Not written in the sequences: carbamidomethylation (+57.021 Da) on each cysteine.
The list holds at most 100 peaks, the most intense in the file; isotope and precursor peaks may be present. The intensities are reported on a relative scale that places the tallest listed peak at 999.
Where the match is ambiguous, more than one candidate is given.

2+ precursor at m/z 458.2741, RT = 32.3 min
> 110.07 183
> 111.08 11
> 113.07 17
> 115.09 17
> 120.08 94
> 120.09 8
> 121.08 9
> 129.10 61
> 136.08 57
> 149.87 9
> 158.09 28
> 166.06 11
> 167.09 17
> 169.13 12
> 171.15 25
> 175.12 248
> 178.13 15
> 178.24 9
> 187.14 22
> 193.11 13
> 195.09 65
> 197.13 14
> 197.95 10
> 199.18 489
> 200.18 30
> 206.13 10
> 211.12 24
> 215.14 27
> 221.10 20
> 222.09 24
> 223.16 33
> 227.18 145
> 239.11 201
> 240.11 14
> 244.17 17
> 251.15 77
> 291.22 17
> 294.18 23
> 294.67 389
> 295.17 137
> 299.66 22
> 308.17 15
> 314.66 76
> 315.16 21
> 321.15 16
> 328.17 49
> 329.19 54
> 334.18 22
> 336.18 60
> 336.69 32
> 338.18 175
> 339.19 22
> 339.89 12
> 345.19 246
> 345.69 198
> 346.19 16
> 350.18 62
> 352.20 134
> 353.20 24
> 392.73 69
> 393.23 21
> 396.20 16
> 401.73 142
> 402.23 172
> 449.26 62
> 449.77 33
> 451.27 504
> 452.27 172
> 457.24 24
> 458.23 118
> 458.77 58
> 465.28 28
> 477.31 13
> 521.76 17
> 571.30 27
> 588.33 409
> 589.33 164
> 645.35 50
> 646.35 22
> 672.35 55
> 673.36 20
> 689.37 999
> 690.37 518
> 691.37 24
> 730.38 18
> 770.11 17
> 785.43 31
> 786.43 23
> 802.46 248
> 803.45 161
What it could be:
#1 ILTHLYR (99%)
Modifications: none | Monoisotopic mass: 914.5338 Da | Precursor mass error: -0.2 ppm | Matched intensity: 83% | Bonds covered: 6 of 6 | Protein match: N-acetyl-D-glucosamine kinase (NAGK, Q9UJ70) | Position in protein: 200-206 | Taxon: Homo sapiens | Observed mass: 914.534 Da
Fragment matches: 175.12 y1, 338.18 y2, 451.27 y3, 588.33 y4, 294.67 y4 2+, 689.37 y5, 345.19 y5 2+, 802.46 y6, 401.73 y6 2+, 227.18 b2, 465.28 b4, 158.09 y1-NH3, 321.15 y2-NH3, 571.30 y4-NH3, 672.35 y5-NH3, 336.18 y5-H2O 2+, 785.43 y6-NH3, 392.73 y6-H2O 2+, 199.18 a2, 449.26 p-H2O 2+, 187.14 int. LT-CO, 197.13 int. LT-H2O, 211.12 int. TH-CO, 215.14 int. LT, 221.10 int. TH-H2O, 223.16 int. HL-CO, 239.11 int. TH, 251.15 int. HL, 334.18 int. LTH-H2O, 352.20 int. LTH, 110.07 imm. H, 136.08 imm. Y, 111.08 imm. H M+1, 200.18 a2 M+1, 295.17 y4 2+ M+1, 336.69 y5-H2O 2+ M+1, 339.19 y2 M+1, 345.69 y5 2+ M+1, 346.19 y5 2+ M+2, 353.20 int. LTH M+1, 393.23 y6-H2O 2+ M+1, 449.77 p-H2O 2+ M+1, 452.27 y3 M+1, 589.33 y4 M+1, 673.36 y5-NH3 M+1, 690.37 y5 M+1, 786.43 y6-NH3 M+1, 803.45 y6 M+1

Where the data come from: The sample derives from Homo sapiens. Fragmented by HCD.